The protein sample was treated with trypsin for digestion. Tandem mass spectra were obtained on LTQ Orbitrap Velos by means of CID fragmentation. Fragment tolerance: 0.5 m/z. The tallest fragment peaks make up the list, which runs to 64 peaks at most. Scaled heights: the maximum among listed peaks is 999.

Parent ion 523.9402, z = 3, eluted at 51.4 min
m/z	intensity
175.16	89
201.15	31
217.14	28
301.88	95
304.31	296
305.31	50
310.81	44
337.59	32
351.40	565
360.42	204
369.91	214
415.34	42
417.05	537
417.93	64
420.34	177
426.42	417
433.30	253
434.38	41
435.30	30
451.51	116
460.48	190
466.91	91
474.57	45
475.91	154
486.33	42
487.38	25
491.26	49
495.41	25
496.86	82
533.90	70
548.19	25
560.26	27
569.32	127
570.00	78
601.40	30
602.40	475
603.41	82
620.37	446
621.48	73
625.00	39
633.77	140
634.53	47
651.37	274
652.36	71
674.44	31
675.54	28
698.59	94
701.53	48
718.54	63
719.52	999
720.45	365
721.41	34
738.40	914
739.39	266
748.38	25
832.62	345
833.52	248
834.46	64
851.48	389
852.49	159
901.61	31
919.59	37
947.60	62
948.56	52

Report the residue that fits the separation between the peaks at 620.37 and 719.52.
Taking the difference yields 99.15, in agreement with valine (V), residue mass 99.07.

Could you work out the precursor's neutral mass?
Multiplying (m/z − 1.00728) by 3 gives a neutral mass of 1568.799 Da.

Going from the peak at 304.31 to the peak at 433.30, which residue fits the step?
Observed 128.99, residue mass 129.04, matched to glutamate (E).

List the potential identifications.
(itraq8)-DVTVLSM(ox)AEER
Confidence: near certain

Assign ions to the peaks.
{"y1": 175.16, "y2": 304.31, "b4++": 360.42, "y6++": 369.91, "y3-H2O": 415.34, "b5++": 417.05, "b1": 420.34, "y7++": 426.42, "y3": 433.30, "y3 isotope": 434.38, "b6-H2O++": 451.51, "b6++": 460.48, "y8-H2O++": 466.91, "y8++": 475.91, "y4-H2O": 486.33, "b7++": 533.90, "b8++": 569.32, "b3-H2O": 602.40, "b3-H2O isotope": 603.41, "b3": 620.37, "b3 isotope": 621.48, "b9++": 633.77, "y5": 651.37, "y5 isotope": 652.36, "b10++": 698.59, "b4-H2O": 701.53, "b4": 719.52, "b4 isotope": 720.45, "y6": 738.40, "y6 isotope": 739.39, "b5": 832.62, "y7": 851.48, "y7 isotope": 852.49, "b6-H2O": 901.61, "b6": 919.59}

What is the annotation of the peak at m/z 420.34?
m/z 420.34 is b1: the first residue (D), charge 1+.